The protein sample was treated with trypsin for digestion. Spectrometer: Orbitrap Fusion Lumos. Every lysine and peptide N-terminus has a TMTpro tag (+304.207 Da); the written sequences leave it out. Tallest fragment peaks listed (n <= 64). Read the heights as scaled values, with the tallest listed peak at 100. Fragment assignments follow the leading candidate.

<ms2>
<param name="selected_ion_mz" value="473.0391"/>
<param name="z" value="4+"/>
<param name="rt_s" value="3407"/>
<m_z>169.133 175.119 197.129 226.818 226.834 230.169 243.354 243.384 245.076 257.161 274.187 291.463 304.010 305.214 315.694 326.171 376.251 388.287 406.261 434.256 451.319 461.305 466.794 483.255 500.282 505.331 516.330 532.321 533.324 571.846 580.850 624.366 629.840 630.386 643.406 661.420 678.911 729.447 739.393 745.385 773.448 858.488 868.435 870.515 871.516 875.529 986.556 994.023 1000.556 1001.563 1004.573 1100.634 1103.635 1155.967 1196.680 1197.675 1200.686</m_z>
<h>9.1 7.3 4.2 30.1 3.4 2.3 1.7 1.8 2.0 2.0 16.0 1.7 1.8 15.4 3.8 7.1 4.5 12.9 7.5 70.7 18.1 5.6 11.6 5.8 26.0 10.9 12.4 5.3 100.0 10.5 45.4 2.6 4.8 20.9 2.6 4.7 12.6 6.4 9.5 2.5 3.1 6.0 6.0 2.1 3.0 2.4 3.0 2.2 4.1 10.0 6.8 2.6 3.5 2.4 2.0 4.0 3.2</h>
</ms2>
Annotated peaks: 169.133 VP-CO internal; 175.119 y1+; 197.129 VP internal; 257.161 y2-NH3+; 274.187 y2+; 305.214 whole tag; 315.694 y8++++; 326.171 PVE internal; 406.261 a1+; 434.256 b1+; 466.794 y5++; 483.255 y4-NH3+; 500.282 y4+; 505.331 a2+; 516.330 y6++; 533.324 b2+; 571.846 y7-H2O++; 580.850 y7++; 630.386 parent+++; 643.406 EVK-H2O internal; 661.420 EVK internal; 678.911 y9++; 729.447 b4+; 858.488 b5+
Proposed sequence: EVPVEVKPEVR
Confidence: confident, 99%
Mass error: -0.3 ppm | Share of listed intensity explained: 71% | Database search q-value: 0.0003 | Measured neutral mass: 1888.127 Da | Residues the ladder does not order: P8-E9